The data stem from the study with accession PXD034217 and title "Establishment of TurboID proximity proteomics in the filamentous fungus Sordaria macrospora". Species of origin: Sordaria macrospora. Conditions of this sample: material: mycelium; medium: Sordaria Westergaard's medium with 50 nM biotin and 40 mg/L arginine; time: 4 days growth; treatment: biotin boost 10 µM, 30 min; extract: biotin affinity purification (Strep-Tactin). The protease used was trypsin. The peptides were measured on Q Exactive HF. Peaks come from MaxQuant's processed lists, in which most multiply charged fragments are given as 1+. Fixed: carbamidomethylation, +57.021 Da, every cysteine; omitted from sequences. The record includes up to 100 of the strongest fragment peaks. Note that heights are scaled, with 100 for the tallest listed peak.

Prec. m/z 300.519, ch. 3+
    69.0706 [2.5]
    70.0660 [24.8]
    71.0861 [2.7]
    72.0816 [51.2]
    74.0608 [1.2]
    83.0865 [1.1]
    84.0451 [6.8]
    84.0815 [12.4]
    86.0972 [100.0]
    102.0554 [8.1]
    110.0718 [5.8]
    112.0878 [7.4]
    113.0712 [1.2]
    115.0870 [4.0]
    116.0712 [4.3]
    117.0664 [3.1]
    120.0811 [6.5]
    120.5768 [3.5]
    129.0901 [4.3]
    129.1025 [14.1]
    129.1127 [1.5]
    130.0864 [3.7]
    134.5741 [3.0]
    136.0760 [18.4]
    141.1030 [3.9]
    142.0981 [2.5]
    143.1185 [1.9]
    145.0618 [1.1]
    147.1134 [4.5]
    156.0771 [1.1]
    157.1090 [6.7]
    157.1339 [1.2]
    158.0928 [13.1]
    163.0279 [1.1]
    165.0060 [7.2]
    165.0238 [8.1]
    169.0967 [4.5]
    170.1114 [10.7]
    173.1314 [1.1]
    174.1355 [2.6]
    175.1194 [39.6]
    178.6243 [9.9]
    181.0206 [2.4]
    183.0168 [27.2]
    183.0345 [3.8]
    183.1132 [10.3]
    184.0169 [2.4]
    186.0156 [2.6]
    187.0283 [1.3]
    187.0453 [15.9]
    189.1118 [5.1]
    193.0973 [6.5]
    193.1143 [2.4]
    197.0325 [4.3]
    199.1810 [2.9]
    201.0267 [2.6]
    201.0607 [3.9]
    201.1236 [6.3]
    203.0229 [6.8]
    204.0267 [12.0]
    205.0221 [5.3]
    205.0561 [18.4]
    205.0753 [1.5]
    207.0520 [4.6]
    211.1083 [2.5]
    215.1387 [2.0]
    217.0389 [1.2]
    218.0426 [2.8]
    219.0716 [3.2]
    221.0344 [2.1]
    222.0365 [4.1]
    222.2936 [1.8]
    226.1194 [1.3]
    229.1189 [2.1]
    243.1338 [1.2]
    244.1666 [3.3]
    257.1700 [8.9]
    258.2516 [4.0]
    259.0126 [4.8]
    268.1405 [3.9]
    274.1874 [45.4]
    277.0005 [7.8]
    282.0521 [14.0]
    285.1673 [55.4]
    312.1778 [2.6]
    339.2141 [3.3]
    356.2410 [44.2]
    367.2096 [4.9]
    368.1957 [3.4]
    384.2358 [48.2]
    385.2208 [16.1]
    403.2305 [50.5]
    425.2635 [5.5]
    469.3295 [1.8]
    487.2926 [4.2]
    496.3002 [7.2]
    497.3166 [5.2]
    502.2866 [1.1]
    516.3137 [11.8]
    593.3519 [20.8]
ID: RQVLEVR
Chance of being right: 98%
Modified residues: none; Chemical formula: C38H70N14O11; Cleavages seen: 5 of 6; Order not shown by the fragments: R1-Q2
Peak identities: 72.0816 (imm V); 84.0451 (imm E-H2O); 86.0972 (imm L/I); 102.0554 (imm E); 112.0878 (imm R-NH3); 129.1127 (a1); 134.5741 (b2-NH3²⁺); 157.1090 (y1-H2O); 158.0928 (y1-NH3); 175.1194 (y1); 193.1143 (y3-H2O²⁺); 201.1236 (int(EV-CO)); 211.1083 (int(EV-H2O)); 215.1387 (int(LE-CO)); 229.1189 (int(EV)); 243.1338 (int(LE)); 257.1700 (a2); 268.1405 (b2-NH3); 274.1874 (y2); 285.1673 (b2); 356.2410 (a3); 367.2096 (b3-NH3); 384.2358 (b3); 385.2208 (y3-H2O); 403.2305 (y3); 497.3166 (b4); 516.3137 (y4)